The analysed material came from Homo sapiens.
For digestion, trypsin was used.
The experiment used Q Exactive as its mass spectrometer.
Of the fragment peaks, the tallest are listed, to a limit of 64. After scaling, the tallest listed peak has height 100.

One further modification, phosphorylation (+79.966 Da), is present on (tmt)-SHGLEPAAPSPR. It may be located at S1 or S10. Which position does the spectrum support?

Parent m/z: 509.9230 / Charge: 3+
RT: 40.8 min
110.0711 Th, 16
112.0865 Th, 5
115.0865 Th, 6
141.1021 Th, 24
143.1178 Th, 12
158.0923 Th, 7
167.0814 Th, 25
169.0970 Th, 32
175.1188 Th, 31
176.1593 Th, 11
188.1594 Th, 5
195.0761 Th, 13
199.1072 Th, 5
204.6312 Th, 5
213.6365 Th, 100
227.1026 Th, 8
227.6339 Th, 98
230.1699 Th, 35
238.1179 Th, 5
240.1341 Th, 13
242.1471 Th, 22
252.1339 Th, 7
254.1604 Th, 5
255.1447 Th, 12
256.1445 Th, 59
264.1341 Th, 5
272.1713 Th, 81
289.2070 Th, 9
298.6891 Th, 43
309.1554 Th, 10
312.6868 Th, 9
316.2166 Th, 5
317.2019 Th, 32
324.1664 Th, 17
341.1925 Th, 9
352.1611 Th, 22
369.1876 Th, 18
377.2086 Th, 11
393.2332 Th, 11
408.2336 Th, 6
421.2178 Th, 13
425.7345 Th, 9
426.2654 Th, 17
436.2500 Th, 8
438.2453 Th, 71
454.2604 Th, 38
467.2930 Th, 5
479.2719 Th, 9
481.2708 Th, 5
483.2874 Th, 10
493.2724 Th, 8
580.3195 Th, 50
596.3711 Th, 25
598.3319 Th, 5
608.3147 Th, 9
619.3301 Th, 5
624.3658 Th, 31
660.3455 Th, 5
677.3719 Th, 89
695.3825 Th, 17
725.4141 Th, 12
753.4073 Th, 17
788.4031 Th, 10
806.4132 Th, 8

Agreement with b2 2+ at 227.6339, b3 2+ at 256.1445 and b2 at 454.2604 is found for S10 but not for S1. It sits on S10: (tmt)-SHGLEPAAPS(ph)PR.

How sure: secure
Fragment matches:
227.6339,b2 2+
677.3719,y7-H3PO4
272.1713,y2
438.2453,y4-H3PO4
256.1445,b3 2+
580.3195,y6-H3PO4
454.2604,b2
230.1699,whole tag
169.0970,internal-PA
317.2019,b1
175.1188,y1
624.3658,b4
596.3711,a4
141.1021,internal-PA-CO
426.2654,a2
753.4073,b5
110.0711,imm(H)
240.1341,internal-PAA
255.1447,y2-NH3
725.4141,a5
377.2086,b5 2+
483.2874,a3
289.2070,a1
312.6868,b4 2+
425.7345,b6 2+
341.1925,y3-H3PO4
227.1026,internal-EP
436.2500,b2-H2O
806.4132,y8-H3PO4
493.2724,b3-H2O
158.0923,y1-NH3
254.1604,y2-H2O
112.0865,imm(R-NH3)
199.1072,internal-EP-CO